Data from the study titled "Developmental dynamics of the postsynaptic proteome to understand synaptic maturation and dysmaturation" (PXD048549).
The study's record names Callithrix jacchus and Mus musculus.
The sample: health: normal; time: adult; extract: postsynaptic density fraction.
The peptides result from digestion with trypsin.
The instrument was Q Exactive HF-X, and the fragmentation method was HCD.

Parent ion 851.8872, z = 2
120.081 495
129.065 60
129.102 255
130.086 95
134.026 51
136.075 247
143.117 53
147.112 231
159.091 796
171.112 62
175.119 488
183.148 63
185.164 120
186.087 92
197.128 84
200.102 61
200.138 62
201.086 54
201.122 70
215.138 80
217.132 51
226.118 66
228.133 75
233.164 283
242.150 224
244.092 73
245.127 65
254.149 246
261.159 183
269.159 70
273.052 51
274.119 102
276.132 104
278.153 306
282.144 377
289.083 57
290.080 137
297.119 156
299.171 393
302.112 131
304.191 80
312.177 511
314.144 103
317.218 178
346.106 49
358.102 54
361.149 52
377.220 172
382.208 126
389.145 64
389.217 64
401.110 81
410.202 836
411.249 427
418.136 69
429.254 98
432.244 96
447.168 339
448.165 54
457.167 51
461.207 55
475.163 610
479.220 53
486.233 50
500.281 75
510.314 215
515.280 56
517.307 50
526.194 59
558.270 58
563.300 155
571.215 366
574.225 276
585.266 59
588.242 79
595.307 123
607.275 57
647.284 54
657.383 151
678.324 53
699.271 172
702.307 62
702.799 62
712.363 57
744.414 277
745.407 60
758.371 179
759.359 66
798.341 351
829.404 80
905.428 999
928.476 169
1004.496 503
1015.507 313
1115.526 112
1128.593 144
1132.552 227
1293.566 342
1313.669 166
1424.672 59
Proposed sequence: (pyro)-QGLQC(cm)QVC(cm)SFVVHR 0.99
PTMs: cyclisation to pyroglutamate on the N-terminus, carboxymethylation on C5 and carboxymethylation on C8
Formula: C72H111N21O23S2
Annotated peaks: 905.428: y7, 410.202: b4, 312.177: y2, 1004.496: y8, 120.081: immonium F, 175.119: y1, 411.249: y3, 299.171: internal GLQ, 282.144: b3, 571.215: b5, 798.341: b7, 1293.566: y10, 744.414: y6, 254.149: a3, 1132.552: y9, 242.150: internal LQ, 510.314: y4, 699.271: b6, 657.383: y5, 290.080: internal QC(cm), 382.208: a4, 1115.526: y9-NH3, 228.133: internal QV, 418.136: internal QC(cm)Q, 389.145: internal C(cm)QV, 702.799: y11-NH3^2+, 200.138: internal QV-CO, 171.112: internal GL, 702.307: y11-H2O^2+, 558.270: y9-NH3^2+, 647.284: y10^2+, 143.117: internal GL-CO